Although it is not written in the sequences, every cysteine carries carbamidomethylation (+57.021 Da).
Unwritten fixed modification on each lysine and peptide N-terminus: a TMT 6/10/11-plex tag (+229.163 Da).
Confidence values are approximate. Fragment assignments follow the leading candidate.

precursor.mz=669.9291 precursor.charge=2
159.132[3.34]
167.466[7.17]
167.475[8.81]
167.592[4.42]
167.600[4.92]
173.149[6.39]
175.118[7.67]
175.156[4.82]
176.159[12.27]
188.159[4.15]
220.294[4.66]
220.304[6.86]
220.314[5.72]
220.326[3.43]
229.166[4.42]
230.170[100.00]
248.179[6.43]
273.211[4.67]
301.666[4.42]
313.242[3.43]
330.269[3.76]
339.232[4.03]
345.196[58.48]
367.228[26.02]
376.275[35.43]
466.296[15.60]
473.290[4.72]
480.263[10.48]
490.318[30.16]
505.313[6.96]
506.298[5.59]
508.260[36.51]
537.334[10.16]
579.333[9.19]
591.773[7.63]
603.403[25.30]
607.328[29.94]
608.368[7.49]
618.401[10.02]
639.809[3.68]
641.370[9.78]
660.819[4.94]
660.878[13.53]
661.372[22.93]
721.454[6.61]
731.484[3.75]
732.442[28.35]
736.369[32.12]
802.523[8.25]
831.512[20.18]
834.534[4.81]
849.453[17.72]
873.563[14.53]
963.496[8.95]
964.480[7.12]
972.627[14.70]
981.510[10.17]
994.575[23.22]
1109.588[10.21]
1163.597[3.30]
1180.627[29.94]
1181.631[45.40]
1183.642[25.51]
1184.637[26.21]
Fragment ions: 376.275 -> y1; 505.313 -> y2; 618.401 -> y3; 731.484 -> y4; 802.523 -> y5; 873.563 -> y6; 972.627 -> y7; 367.228 -> b1; 466.296 -> b2; 537.334 -> b3; 608.368 -> b4; 721.454 -> b5; 834.534 -> b6; 473.290 -> b7-H2O^2; 339.232 -> a1; 230.170 -> tag ion
Likeliest peptide: HVAALLEK
Assignment confidence: 99%
Modifications: only the fixed ones
Elemental formula: C56[13C]8H109N13[15N]2O15
Calculated monoisotopic mass: 1337.8437 Da
Cleavages seen: 7 of 7
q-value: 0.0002
Protein: ATP-dependent zinc metalloprotease FtsH (ftsH, A0A6P1ZDY7)
Position in protein: 580-587
Measured neutral mass: 1337.844 Da
Likely also present: DYVELNK, 2+, precursor 669.89. Ions: 490.318 -> y2; 508.260 -> b2; 603.403 -> y3; 607.328 -> b3; 732.442 -> y4; 736.369 -> b4; 831.512 -> y5; 849.453 -> b5; 963.496 -> b6; 994.575 -> y6

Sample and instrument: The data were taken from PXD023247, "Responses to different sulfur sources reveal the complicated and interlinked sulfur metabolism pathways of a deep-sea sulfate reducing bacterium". The origin of the sample is Oceanidesulfovibrio marinus. Sample conditions: run type: fraction series; strain: CS1; material: cells. The proteins were cleaved with trypsin. Instrument: Q Exactive Plus (fragmentation by HCD).